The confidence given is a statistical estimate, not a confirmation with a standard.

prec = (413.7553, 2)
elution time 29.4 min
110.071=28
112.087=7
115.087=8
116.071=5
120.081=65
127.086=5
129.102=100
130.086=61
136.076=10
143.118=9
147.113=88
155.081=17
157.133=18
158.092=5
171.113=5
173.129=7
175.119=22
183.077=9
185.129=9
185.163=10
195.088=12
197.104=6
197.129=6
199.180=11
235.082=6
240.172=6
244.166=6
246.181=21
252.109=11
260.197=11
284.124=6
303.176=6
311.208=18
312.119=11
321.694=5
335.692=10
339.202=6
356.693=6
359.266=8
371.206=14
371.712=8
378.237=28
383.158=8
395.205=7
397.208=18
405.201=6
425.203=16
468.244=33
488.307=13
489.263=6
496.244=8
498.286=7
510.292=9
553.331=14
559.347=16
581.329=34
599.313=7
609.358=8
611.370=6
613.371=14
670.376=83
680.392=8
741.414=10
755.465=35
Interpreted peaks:
m/z 129.102: y1-H2O
m/z 147.113: y1
m/z 130.086: y1-NH3
m/z 755.465: y7
m/z 581.329: b6
m/z 468.244: b5
m/z 378.237: y7(2+)
m/z 246.181: y2
m/z 397.208: internal-LT[Dehydrated]AE
m/z 157.133: a2
m/z 311.208: a4
m/z 559.347: y5
m/z 553.331: a6
m/z 488.307: y4
m/z 185.129: b2
m/z 359.266: y3
m/z 680.392: b7
m/z 240.172: a3
m/z 284.124: internal-T[Dehydrated]AE
m/z 339.202: b4
m/z 321.694: y6(2+)
Shortlist:
1. ALT[Dehydrated]AEIVK	0.90
Mods: dehydration on T3 | Monoisotopic mass: 825.4960 Da | Matched intensity: 51% | Bonds covered: 7 of 7 | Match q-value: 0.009 | Neutral mass: 825.496 Da

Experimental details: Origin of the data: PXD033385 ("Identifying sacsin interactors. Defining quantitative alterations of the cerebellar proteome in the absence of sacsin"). Species in the dataset: Homo sapiens and Mus musculus. Conditions of this sample: strain: C57BL/6; material: cerebellum; genotype: wild type; extract: whole tissue lysate (8 M urea); method: Orbitrap Exploris 480. Digestion was done with trypsin. Fragment ions were generated by HCD.